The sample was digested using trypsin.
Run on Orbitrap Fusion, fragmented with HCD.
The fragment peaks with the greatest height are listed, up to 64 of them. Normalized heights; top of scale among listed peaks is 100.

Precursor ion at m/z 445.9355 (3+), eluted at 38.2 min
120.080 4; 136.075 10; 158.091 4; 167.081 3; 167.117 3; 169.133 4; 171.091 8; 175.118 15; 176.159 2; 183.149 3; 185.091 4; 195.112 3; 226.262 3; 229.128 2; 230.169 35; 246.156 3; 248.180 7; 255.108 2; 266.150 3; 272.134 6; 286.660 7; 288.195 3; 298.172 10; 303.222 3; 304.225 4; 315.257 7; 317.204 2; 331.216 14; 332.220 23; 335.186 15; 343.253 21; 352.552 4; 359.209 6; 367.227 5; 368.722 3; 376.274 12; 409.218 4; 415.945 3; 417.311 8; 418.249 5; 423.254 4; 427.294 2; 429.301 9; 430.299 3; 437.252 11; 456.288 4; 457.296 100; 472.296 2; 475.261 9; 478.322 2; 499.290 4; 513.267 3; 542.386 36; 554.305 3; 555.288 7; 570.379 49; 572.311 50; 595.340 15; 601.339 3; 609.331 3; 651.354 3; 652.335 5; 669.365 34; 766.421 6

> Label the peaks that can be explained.
175.118 is y1+ +R, 475.261 is y4+ +SVN, 572.311 is y5+ +P, 286.660 is y5++, 669.365 is y6+ +P, 335.186 is y6++, 766.421 is y7+ +P, 343.253 is b1+ +(+229.16)-I, 457.296 is b2+ +N, 570.379 is b3+ +I, 158.091 is y1-NH3+, 272.134 is y2-NH3+, 229.128 is y4-H2O++, 554.305 is y5-H2O+, 555.288 is y5-NH3+, 651.354 is y6-H2O+, 652.335 is y6-NH3+, 315.257 is a1+, 429.301 is a2+, 542.386 is a3+, 167.081 is int(PS-H2O), 167.117 is int(PP-CO), 185.091 is int(PS), 195.112 is int(PP), 230.169 is cleaved tag

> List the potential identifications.
(+229.16)-INIPPPSVNR, probability 0.99

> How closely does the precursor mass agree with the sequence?
Using the theoretical m/z of 445.9364, one obtains an error of -2.0 ppm.

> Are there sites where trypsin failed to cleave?
Missed cleavages: none.

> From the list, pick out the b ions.
b1, b2 and b3.